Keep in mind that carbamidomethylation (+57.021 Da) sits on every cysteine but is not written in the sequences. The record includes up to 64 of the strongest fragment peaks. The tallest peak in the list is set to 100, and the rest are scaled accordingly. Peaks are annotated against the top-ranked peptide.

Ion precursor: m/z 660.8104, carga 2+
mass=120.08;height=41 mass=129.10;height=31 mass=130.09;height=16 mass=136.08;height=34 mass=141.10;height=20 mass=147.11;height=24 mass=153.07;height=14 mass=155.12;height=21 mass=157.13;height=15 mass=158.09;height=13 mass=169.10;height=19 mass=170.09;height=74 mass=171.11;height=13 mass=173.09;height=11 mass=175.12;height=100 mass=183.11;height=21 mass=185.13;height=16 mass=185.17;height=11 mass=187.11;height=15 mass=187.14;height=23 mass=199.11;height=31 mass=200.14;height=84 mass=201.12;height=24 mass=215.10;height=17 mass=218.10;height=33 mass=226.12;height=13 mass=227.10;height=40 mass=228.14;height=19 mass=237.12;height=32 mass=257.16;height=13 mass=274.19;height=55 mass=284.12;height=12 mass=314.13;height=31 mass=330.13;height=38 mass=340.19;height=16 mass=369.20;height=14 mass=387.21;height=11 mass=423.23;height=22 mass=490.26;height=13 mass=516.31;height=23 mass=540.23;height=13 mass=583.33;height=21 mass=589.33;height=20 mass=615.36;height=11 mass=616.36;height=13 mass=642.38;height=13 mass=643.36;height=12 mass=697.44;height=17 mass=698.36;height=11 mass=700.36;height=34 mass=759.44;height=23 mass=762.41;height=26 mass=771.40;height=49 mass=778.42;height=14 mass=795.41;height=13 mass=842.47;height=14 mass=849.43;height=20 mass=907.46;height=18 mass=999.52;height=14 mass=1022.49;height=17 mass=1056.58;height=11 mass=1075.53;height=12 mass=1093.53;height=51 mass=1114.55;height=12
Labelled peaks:
  120.08 imm. F
  218.10 a(2)+
  129.10 y(1)-H2O+
  762.41 y(6)+
  147.11 y(1)+
  423.23 y(3)+
  849.43 y(7)+
  130.09 y(1)-NH3+
  1075.53 y(9)+
Candidates, best first:
1) NMPESPEIFEK (prob. 0.90)
Modified residues: none; Mass error: -0.4 ppm; Share of listed intensity explained: 15%; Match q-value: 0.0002; From protein: RNase adapter protein RapZ (rapZ, Q9ZA87); Taxon: Proteus mirabilis; Observed mass: 1319.606 Da
Probable second peptide in the scan: NIADEYQQALR [z=2] - y(1)+ 175.12, b(2)+ 228.14, y(5)+ 615.36, y(6)+ 778.42, y(7)+ 907.46, y(8)+ 1022.49, y(9)+ 1093.53

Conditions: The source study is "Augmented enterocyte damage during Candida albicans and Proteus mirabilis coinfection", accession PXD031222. Species in the dataset: Candida albicans and Proteus mirabilis HI4320. The protease here was trypsin. Data acquired on Q Exactive HF.